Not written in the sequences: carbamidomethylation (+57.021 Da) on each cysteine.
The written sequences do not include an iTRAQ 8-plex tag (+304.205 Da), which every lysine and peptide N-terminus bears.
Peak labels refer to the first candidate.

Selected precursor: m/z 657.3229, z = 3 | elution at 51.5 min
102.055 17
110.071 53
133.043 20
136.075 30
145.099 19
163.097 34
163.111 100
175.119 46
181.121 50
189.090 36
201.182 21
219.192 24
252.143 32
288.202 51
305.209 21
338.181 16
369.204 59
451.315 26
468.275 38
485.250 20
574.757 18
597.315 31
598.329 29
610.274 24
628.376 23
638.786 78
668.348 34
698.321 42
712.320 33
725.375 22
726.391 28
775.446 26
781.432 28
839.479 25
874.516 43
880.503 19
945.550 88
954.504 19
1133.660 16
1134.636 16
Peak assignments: 102.06 immonium E, 133.04 immonium C(cam), 136.08 immonium Y, 175.12 y1, 338.18 y2, 468.28 b1, 485.25 y3, 597.32 b2, 598.33 y4, 725.38 b3, 726.39 y5, 839.48 y6, 954.50 y7
Assignment: YEQCMDLQLFYR (99%)
Theoretical neutral mass: 1968.9381 Da
Taxon: Penaeus vannamei
Precursor neutral mass: 1968.947 Da
Termini: one end was not made by the enzyme
Residues whose order the peaks leave open: C4-M5

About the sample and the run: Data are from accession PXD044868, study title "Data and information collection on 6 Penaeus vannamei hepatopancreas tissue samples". The sample analysed here came from Penaeus vannamei. Proteins were digested with trypsin. The data come from Q Exactive HF.